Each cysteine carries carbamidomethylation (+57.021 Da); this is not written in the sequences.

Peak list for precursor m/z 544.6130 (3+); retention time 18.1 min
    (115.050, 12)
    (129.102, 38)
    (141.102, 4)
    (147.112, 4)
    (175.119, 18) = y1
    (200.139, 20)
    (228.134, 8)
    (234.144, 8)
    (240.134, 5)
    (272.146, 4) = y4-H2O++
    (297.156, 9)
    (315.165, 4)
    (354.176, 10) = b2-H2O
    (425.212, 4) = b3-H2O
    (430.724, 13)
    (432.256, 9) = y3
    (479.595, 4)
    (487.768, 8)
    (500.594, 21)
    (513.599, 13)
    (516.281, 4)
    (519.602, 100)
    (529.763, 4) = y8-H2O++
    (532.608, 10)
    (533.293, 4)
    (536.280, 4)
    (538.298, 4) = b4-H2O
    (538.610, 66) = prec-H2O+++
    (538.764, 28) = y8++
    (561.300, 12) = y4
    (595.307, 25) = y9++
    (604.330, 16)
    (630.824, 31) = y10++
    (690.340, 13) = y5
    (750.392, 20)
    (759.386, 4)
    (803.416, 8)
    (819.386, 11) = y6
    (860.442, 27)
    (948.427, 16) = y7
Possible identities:
1) EK[+114.0429]ALKEEEEKER (firm)
Modified residues: a diglycine remnant of ubiquitin on K2 | Molecular formula: C67H114N20O27 | Monoisotopic mass: 1630.8162 Da | Precursor mass error: +0.6 ppm | Intensity explained: 41% | Bonds covered: 9 of 11 | Organism: Mus musculus

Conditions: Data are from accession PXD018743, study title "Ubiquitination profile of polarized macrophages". The sample was sourced from Mus musculus. Sample conditions: material: macrophages; treatment: vehicle (PBS); extract: K-ε-GG ubiquitin remnant peptide enrichment. The enzyme used for digestion was trypsin. Fragmentation by HCD; spectra measured on Q Exactive.